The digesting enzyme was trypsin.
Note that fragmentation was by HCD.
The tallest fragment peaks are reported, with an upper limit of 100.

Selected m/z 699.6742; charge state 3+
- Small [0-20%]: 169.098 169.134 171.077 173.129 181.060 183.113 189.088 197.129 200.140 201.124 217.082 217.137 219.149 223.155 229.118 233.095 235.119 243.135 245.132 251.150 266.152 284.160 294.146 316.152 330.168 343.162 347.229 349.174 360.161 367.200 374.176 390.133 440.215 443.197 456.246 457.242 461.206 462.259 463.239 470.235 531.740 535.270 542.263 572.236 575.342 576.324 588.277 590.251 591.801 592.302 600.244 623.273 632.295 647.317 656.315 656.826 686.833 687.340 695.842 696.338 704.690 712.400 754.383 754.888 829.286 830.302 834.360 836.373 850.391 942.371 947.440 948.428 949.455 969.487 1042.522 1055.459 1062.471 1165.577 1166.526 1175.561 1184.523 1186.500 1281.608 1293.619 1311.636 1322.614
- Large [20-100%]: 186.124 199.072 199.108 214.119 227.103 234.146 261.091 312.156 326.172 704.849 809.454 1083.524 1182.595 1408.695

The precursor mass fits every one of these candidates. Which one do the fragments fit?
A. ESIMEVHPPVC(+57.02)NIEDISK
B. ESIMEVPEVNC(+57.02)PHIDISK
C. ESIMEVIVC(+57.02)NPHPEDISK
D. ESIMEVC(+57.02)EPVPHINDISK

Option B: ESIMEVPEVNC(+57.02)PHIDISK. A count of matched b and y ions gives 10 for A, 20 for B, 11 for C and 10 for D.

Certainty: secure
Explained peaks: 169.134 (int. VP-CO), 173.129 (int. SI-CO), 183.113 (int. SI-H2O), 186.124 (int. VN-CO), 189.088 (a2+), 197.129 (int. VP), 199.072 (b2-H2O+), 199.108 (int. PE-CO), 201.124 (int. SI), 214.119 (int. VN), 217.082 (b2+), 217.137 (int. IM-CO), 223.155 (int. HI-CO), 227.103 (int. PE), 229.118 (int. EV), 233.095 (int. ME-CO), 234.146 (y2+), 235.119 (int. PH), 245.132 (int. IM), 251.150 (int. HI), 261.091 (int. ME), 312.156 (b3-H2O+), 316.152 (int. DIS), 326.172 (int. EVP), 330.168 (b3+), 343.162 (int. EVN), 347.229 (y3+), 360.161 (int. MEV), 374.176 (int. IME), 440.215 (int. PEVN), 443.197 (b4-H2O+), 461.206 (b4+), 462.259 (y4+), 542.263 (y9++), 572.236 (b5-H2O+), 575.342 (y5+), 590.251 (b5+), 591.801 (y10++), 592.302 (y10++ 13C), 600.244 (int. PEVNC(+57.02)), 647.317 (y11-H2O++), 656.315 (y11++), 695.842 (y12-H2O++), 696.338 (y12-NH3++), 704.849 (y12++), 712.400 (y6+), 754.383 (y13++), 754.888 (y13++ 13C), 809.454 (y7+), 969.487 (y8+), 1083.524 (y9+), 1165.577 (y10-NH3+), 1182.595 (y10+), 1293.619 (y11-H2O+), 1311.636 (y11+), 1408.695 (y12+)